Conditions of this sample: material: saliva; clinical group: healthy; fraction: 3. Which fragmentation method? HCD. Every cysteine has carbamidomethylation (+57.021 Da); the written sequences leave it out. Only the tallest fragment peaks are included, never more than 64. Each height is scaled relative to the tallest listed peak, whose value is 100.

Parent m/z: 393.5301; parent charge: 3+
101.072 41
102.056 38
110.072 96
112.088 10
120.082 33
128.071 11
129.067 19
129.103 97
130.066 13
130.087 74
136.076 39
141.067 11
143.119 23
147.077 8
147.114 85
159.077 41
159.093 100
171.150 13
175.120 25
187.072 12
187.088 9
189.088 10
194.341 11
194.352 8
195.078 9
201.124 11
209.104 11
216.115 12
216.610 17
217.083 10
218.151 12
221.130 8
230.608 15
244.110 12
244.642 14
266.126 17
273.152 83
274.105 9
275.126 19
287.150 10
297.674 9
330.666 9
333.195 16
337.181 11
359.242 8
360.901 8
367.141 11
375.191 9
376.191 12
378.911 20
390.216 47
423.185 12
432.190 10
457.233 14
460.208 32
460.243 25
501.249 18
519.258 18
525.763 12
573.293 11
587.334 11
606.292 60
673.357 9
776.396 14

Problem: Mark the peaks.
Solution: immonium W 159.093; y1-H2O 129.103; immonium H 110.072; y1 147.114; y1-NH3 130.087; y5 606.292; y3 390.216; int EG-CO 159.077; a2 101.072; immonium E 102.056; b5 460.208; int HH 275.126; b2 129.067; y4 519.258; y4-H2O 501.249; b3 266.126; y2 333.195; b5++ 230.608; y8++ 457.233; y7 776.396; int GW 244.110; y9++ 525.763; int EG 187.072; int GW-CO 216.115; int AH 209.104; int LS 201.124; b6 573.293; int SE 217.083; int SE-CO 189.088; b6++ 287.150; int SEG 274.105; b7++ 330.666

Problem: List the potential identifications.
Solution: {"GAHHGLSEGWK": "confident"}

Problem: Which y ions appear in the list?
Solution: y1, y2, y3, y4, y5, y7, y8 and y9.